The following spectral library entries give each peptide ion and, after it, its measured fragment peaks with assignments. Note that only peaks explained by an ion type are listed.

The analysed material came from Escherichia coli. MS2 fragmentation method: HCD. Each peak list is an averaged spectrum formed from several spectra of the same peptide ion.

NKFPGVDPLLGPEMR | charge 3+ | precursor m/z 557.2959
[
120.0811 | 412 <immonium F>
143.1181 | 105 <LG-CO internal>
158.0924 | 54 <y1-NH3>
171.1128 | 91 <LG internal>
175.1191 | 356 <y1>
183.1493 | 270 <PL-CO internal>
185.0921 | 75 <DP-CO internal>
199.1806 | 110 <LL-CO internal>
211.1442 | 181 <PL internal>
213.0870 | 99 <DP internal>
226.1188 | 130 <b2-NH3>
227.1754 | 74 <LL internal>
243.1457 | 113 <b2>
254.1498 | 64 <PGV internal>
266.6311 | 108 <y4 2+>
306.1596 | 256 <y2>
326.1712 | 90 <DPL internal>
372.2045 | 51 <b3-H2O>
379.6952 | 60 <b7 2+>
390.2129 | 200 <b3>
428.2220 | 90 <b8 2+>
456.7533 | 53 <y8 2+>
532.2551 | 268 <y4>
544.2882 | 68 <b5>
572.2508 | 60 <y5-NH3>
589.2765 | 999 <y5>
643.3575 | 97 <b6>
702.3605 | 710 <y6>
740.3721 | 55 <b7-H2O>
758.3853 | 330 <b7>
815.4459 | 118 <y7>
912.4981 | 163 <y8>
968.5201 | 126 <b9>
]
Estimated probability: 0.99

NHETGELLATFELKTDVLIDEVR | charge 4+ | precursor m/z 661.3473
[
185.1286 | 70 <LA internal>
215.1390 | 133 <EL-CO internal>
221.1287 | 112 <TF-CO internal>
235.0829 | 74 <b2-NH3>
242.1864 | 108 <LK internal>
243.1343 | 96 <EL internal>
249.1237 | 115 <TF internal>
252.1089 | 231 <b2>
274.1870 | 298 <y2>
277.1186 | 107 <FE internal>
378.1669 | 127 <TFE internal>
381.1518 | 146 <b3>
403.2300 | 287 <y3>
447.7199 | 109 <b8 2+>
449.2053 | 90 <ATFE internal>
482.2001 | 80 <b4>
518.2564 | 839 <y4>
539.2223 | 71 <b5>
594.3326 | 112 <y10 2+>
631.3405 | 883 <y5>
650.8767 | 110 <y11 2+>
668.2619 | 674 <b6>
715.3933 | 126 <y12 2+>
744.4242 | 386 <y6>
753.3534 | 124 <a7>
764.3192 | 98 <b7-NH3>
781.3445 | 999 <b7>
788.9321 | 218 <y13 2+>
830.4555 | 95 <y14-H2O 2+>
839.4562 | 307 <y14 2+>
843.4920 | 149 <y7>
865.9706 | 158 <y15-H2O 2+>
874.9754 | 367 <y15 2+>
894.4272 | 277 <b8>
900.4442 | 260 <b16 2+>
931.5154 | 104 <y16 2+>
958.5193 | 187 <y8>
965.4684 | 180 <b9>
1059.5674 | 495 <y9>
1187.6580 | 192 <y10>
1300.7469 | 90 <y11>
]
Estimated probability: 0.99